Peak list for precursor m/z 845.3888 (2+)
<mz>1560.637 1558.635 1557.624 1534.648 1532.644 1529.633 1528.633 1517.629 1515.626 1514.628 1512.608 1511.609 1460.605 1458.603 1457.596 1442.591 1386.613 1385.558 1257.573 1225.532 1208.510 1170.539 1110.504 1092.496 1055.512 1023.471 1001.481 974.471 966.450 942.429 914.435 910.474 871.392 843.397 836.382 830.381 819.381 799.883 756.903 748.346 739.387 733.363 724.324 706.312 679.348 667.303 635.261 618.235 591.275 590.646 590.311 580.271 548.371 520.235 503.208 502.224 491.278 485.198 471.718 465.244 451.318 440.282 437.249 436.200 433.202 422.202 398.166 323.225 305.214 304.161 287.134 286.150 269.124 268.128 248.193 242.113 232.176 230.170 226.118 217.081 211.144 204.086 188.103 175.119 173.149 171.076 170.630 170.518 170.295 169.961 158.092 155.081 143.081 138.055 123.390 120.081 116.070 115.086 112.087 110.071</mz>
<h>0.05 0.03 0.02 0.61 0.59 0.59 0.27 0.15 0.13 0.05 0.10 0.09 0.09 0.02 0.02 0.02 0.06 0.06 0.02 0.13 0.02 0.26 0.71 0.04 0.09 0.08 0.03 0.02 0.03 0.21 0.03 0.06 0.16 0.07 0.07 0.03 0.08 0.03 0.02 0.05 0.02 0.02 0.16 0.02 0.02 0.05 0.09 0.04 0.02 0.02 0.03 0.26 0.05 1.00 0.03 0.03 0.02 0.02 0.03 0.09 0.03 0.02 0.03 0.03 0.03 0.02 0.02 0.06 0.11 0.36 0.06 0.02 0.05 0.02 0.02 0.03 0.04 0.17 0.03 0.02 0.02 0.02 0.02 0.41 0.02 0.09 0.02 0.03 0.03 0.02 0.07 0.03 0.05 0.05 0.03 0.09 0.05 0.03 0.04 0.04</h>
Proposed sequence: [+304.2071]-C[+57.0215]DSGFALDSEER (prob. 99%)
Elemental formula: C63[13C]7H109N17[15N]2O27S
Precursor error: -0.4 ppm
Share of listed intensity explained: 54%
Taxon: Homo sapiens
Precursor neutral mass: 1688.763 Da
Stretches of unproven order: none
Peaks accounted for:
ion	m/z
immonium R-NH3	112.087
immonium F	120.081
y1-NH3	158.092
y1	175.119
internal SE	217.081
y2-H2O	286.150
y2-NH3	287.134
y2	304.161
cleaved tag	305.214
y3	433.202
a1	437.249
b1	465.244
y4-H2O	502.224
y4-NH3	503.208
y4	520.235
b2	580.271
y5-NH3	618.235
y5	635.261
b3	667.303
b4-H2O	706.312
b4	724.324
y6	748.346
y7	819.381
p-H2O^2+	836.382
a5	843.397
b5	871.392
a6	914.435
b6	942.429
y8	966.450
y9	1023.471
b7	1055.512
y10-H2O	1092.496
y10	1110.504
b8	1170.539
y11-NH3	1208.510
y11	1225.532
b9	1257.573
b10	1386.613

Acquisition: Source organism: Homo sapiens. Peptides were generated by digestion with trypsin. Fragmentation was carried out by HCD, with Orbitrap Exploris 480 as the instrument.